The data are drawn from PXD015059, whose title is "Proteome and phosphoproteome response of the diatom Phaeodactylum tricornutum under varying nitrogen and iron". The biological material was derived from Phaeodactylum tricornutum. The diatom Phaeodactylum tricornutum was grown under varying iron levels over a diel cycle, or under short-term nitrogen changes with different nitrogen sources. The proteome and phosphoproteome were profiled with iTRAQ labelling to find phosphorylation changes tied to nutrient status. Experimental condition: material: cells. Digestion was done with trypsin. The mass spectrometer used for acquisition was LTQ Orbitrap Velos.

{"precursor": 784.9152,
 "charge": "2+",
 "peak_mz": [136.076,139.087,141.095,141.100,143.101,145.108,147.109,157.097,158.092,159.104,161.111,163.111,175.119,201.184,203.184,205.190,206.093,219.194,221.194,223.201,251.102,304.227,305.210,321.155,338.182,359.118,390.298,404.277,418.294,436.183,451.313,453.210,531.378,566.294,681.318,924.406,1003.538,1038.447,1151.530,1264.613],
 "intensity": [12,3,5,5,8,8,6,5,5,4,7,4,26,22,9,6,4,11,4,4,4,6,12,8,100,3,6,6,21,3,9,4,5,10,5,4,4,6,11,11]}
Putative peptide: (+304.21)-ILNNEDIDYR
Match probability: 99%
PTMs: an iTRAQ 8-plex tag on the N-terminus
Backbone bonds with an ion: 8 of 9
From protein: ABC transporter domain-containing protein (PTTT1_LOCUS16744, A0A8J9X2W3)
Residues: 647-656
Species: Phaeodactylum tricornutum
Measured neutral mass: 1567.816 Da
Stretches of unproven order: N4-E5
Fragment matches: 338.182: y2; 175.119: y1; 418.294: b1; 305.210: whole tag; 136.076: imm(Y); 1151.530: y9; 566.294: y4; 321.155: y2-NH3; 1038.447: y8; 390.298: a1; 158.092: y1-NH3; 681.318: y5; 531.378: b2; 924.406: y7; 453.210: y3; 1003.538: b6; 436.183: y3-NH3; 359.118: int(NED)